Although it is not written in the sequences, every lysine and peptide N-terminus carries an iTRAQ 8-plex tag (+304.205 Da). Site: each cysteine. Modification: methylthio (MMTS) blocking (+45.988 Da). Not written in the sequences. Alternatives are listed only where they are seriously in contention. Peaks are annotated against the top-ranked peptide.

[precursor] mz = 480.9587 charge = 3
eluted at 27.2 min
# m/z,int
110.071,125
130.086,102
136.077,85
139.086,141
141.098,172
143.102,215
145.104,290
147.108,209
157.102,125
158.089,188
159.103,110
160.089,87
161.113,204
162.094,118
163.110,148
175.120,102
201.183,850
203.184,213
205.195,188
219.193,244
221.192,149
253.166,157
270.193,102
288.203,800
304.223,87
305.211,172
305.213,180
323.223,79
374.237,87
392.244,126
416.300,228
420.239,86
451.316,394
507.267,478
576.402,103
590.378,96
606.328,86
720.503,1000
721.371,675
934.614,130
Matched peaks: 305.21: tag ion | 392.24: b1 | 451.32: y1 | 507.27: b2 | 720.50: y3 | 721.37: b4 | 934.61: y5
Top hit: SDVDIRK (confidence 0.80)

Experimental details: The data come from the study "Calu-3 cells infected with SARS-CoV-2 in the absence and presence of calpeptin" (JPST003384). Organism(s): Homo sapiens. enzyme=trypsin. For these measurements the instrument was TripleTOF 5600.